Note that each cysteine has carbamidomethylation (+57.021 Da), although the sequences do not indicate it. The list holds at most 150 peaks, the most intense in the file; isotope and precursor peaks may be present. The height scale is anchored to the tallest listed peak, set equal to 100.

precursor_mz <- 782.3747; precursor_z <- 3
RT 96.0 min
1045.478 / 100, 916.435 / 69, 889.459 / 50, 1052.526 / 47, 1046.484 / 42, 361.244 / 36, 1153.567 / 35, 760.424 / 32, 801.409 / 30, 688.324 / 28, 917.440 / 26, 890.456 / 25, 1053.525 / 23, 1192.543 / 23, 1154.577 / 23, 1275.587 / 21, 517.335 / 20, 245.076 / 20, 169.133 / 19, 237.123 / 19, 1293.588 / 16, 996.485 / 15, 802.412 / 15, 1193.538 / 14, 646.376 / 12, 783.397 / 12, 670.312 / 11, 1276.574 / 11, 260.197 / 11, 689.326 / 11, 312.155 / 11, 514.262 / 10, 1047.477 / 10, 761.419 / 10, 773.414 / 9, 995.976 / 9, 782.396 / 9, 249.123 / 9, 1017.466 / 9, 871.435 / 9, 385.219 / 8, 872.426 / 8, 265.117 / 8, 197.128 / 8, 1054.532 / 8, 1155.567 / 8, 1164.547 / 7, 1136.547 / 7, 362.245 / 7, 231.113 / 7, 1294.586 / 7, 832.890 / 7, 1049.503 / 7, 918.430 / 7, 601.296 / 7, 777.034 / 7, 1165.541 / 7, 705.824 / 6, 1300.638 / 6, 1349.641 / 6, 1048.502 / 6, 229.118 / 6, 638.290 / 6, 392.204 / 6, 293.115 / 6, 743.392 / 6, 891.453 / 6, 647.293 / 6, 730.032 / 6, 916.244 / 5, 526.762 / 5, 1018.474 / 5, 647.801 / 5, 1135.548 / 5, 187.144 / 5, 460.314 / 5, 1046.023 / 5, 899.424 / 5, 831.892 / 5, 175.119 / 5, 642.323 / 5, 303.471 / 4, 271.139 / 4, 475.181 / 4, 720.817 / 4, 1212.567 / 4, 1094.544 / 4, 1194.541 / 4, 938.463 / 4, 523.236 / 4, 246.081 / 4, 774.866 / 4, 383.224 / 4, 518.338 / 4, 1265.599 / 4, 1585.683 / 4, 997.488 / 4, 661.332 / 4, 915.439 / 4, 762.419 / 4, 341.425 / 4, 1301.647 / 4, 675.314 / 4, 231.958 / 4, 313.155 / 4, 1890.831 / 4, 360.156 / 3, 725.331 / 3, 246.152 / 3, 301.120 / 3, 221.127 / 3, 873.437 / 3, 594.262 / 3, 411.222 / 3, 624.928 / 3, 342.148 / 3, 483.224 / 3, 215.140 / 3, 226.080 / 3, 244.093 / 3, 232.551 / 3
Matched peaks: y(2) +LK 260.197, y(3) +T 361.244, y(4) +V 460.314, y(5) +G 517.335, y(6) +E 646.376, y(7) +N 760.424, y(8) +E 889.459, y(9) +Y 1052.526, y(9)^2+ 526.762, y(10) +T 1153.567, y(11) +F 1300.638, b(3) +RID 385.219, b(4) +E 514.262, b(5) +S 601.296, b(6) +S 688.324, b(7) +I 801.409, b(8) +D 916.435, b(9) +E 1045.478, b(9)^2+ 523.236, b(10) +F 1192.543, b(11) +T 1293.588, b(11)^2+ 647.293, b(13) +YE 1585.683, y(7)-NH3 743.392, y(8)-NH3 872.426, y(10)-H2O 1135.548, y(10)-NH3 1136.547, b(4)-NH3^2+ 249.123, b(6)-H2O 670.312, b(7)-H2O^2+ 392.204, b(11)-H2O 1275.587, b(11)-NH3 1276.574, b(11)-H2O^2+ 638.290, a(7) 773.414, a(10) 1164.547, a(11) 1265.599, int TL-CO 187.144, int TL-H2O 197.128, int TL 215.140, int EN-H2O 226.080, int ID 229.118, int TY-CO 237.123, int EN 244.093, int DE 245.076, int TY 265.117, int YE 293.115, int DE iso1 246.081, y(3) iso1 362.245, y(5) iso1 518.338, b(6) iso1 689.326, b(7) iso1 802.412, y(8)-NH3 iso1 873.437, y(8) iso1 890.456, y(8) iso2 891.453, b(8) iso1 917.440, b(9) iso1 1046.484, y(9) iso1 1053.525, y(9) iso2 1054.532, y(10) iso1 1154.577, a(10) iso1 1165.541, b(10) iso1 1193.538, b(10) iso2 1194.541, b(11) iso1 1294.586, y(11) iso1 1301.647
Rank 1: RIDESSIDEFTYENEGVTLK
P(correct): 99%
Modifications: none; Matched intensity: 75%; Bond coverage: 16 of 19; Protein's organism: Bacillus atrophaeus; Measured neutral mass: 2344.102 Da

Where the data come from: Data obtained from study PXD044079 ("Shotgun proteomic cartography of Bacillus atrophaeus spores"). This sample is of Bacillus atrophaeus ATCC 9372 origin. Conditions of this sample: strain: ATCC 9372; material: spores; extract: SDS-PAGE single band, trypsin digest. The protein sample was treated with trypsin for digestion. The data come from Q Exactive HF.